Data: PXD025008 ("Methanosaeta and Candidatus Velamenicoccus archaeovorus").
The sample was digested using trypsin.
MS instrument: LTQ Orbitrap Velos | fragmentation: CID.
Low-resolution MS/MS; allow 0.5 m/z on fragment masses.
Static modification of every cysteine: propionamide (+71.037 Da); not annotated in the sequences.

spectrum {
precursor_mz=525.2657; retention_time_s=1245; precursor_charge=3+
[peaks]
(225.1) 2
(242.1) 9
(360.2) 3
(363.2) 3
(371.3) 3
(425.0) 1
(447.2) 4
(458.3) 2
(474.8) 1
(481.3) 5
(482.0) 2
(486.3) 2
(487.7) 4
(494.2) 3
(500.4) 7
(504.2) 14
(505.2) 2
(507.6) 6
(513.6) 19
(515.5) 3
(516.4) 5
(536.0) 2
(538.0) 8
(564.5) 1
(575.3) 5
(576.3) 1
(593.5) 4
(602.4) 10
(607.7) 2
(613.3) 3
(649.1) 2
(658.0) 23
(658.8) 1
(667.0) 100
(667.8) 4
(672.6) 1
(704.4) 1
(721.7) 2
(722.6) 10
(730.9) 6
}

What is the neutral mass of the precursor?
1572.775 Da, the result of (m/z minus 1.00728) times 3.

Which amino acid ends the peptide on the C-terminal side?
R = arginine.

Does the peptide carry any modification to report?
Negative.

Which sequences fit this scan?
LQEELKEEAGSGQR
Estimated confidence: 99%
Also possible: none

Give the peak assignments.
242.1 [b2]; 360.2 [y3]; 447.2 [y4]; 481.3 [y9++]; 504.2 [y5]; 505.2 [y5 M+1]; 575.3 [y6]; 576.3 [y6 M+1]; 602.4 [y11++]; 613.3 [b5]; 658.0 [y12-H2O++]; 667.0 [y12++]; 722.6 [y13-NH3++]; 730.9 [y13++]